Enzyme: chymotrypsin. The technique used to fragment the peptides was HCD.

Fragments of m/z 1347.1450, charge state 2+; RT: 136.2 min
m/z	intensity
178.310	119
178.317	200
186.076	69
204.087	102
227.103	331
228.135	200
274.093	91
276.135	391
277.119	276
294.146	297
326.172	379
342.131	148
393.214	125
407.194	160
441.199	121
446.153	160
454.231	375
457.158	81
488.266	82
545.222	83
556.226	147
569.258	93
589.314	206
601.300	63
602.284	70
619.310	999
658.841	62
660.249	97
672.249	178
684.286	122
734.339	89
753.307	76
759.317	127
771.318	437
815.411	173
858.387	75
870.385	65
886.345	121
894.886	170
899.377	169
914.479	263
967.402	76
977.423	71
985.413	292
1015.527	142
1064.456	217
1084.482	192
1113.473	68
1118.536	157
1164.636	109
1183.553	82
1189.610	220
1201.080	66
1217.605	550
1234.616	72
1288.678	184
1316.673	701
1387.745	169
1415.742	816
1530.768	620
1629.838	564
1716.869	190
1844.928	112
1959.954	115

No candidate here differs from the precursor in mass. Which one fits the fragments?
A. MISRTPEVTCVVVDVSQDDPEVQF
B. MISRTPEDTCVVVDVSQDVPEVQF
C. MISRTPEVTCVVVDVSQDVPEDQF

Chosen: A (MISRTPEVTCVVVDVSQDDPEVQF). Matches among the b and y ions: 21 for A, 6 for B and 19 for C.

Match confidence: 99%
Ions assigned: int PE 227.103 | int VQ 228.135 | y2-18 276.135 | y2-17 277.119 | y2 294.146 | int PEV 326.172 | int DPE 342.131 | y3 393.214 | int DPEV 441.199 | int SQDD 446.153 | int PEVQ 454.231 | int DDPE 457.158 | b4 488.266 | b5 589.314 | y5-18 601.300 | y5-17 602.284 | y5 619.310 | b12^2+ 658.841 | y6 734.339 | b7 815.411 | b8 914.479 | y8 977.423 | b9 1015.527 | y9 1064.456 | b10 1118.536 | a11 1189.610 | b11 1217.605 | a12 1288.678 | b12 1316.673 | a13 1387.745 | b13 1415.742 | b14 1530.768 | b15 1629.838 | b16 1716.869 | b17 1844.928 | b18 1959.954